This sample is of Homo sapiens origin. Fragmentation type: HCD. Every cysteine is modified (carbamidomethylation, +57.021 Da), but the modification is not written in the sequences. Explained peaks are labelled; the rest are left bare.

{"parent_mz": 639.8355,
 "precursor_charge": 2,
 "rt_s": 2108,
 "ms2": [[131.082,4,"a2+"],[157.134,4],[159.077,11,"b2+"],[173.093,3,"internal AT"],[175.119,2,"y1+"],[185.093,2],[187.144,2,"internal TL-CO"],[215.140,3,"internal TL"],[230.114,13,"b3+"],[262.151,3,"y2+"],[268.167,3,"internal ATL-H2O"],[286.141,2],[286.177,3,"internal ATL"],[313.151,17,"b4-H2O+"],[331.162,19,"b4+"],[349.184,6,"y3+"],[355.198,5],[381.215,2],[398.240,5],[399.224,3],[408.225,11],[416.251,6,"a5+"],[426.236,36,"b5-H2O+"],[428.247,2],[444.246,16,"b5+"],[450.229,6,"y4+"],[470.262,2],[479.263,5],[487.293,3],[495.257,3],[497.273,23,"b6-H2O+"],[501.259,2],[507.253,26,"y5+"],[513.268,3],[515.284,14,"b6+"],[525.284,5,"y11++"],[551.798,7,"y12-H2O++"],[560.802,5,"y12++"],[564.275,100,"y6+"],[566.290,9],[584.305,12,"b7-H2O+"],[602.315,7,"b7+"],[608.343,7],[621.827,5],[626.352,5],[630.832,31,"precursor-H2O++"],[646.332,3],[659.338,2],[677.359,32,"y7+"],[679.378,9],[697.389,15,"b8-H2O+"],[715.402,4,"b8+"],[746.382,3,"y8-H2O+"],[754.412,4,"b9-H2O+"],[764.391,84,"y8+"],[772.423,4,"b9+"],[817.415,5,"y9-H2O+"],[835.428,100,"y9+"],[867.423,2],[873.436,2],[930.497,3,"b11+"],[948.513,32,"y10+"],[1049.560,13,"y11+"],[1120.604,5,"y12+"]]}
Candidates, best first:
- SAATLASLGGTSSR | high, 99%
Mods: none; Precursor mass error: -0.9 ppm; Matched intensity: 87%; Source protein: Leucine-rich repeat flightless-interacting protein 1 (LRRFIP1, Q32MZ4); Protein positions: 104-117; Species: Homo sapiens; Neutral mass: 1277.656 Da